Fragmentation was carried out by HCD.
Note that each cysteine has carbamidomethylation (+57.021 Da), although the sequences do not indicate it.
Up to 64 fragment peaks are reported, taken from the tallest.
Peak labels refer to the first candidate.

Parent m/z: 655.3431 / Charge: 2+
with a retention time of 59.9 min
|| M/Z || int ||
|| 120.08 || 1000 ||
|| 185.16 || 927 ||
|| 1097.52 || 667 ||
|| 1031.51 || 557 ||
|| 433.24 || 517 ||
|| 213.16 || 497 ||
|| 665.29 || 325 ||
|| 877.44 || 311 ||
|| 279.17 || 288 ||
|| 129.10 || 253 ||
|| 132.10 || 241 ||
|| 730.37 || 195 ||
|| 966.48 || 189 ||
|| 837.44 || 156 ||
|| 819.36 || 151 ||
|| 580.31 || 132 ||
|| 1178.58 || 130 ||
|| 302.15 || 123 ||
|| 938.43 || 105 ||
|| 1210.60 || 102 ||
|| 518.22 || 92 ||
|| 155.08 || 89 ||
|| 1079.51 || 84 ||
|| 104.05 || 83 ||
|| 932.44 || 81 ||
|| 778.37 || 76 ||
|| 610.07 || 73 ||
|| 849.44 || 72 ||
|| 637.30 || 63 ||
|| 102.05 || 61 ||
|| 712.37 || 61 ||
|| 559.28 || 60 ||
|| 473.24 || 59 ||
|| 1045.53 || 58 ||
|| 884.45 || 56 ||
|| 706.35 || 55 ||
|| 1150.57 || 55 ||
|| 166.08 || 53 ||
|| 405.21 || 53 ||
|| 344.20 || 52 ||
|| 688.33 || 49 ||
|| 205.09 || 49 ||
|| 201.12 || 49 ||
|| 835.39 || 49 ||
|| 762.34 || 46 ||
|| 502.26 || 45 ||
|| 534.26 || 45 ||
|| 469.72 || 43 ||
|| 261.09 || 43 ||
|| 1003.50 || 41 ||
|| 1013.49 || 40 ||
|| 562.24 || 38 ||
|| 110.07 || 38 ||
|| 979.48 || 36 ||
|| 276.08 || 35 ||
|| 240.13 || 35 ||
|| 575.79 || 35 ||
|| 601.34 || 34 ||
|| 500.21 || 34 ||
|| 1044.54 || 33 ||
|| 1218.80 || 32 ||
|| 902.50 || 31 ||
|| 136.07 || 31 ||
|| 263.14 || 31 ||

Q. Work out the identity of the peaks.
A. 102.05: imm E; 104.05: imm M; 120.08: imm F; 132.10: y1; 155.08: int PG; 185.16: a2; 205.09: int GF; 213.16: b2; 261.09: int ME; 279.17: y2; 302.15: int FPG; 344.20: b3; 405.21: int KEF; 433.24: y4; 473.24: b4; 502.26: int KEFP; 518.22: int MEKE; 580.31: y5; 601.34: b5; 712.37: b6-H2O; 730.37: b6; 837.44: y7; 849.44: a7; 877.44: b7; 966.48: y8; 1031.51: b9; 1079.51: y9-H2O; 1097.52: y9; 1178.58: b10; 1210.60: y10

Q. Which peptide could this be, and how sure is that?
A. VLMEKEFPGFL (prob. 0.99)

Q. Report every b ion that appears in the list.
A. b2, b3, b4, b5, b6, b7, b9 and b10.

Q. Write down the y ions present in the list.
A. y1, y2, y4, y5, y7, y8, y9 and y10.

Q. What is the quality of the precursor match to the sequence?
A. Expected m/z 655.3467; deviation -5.5 ppm.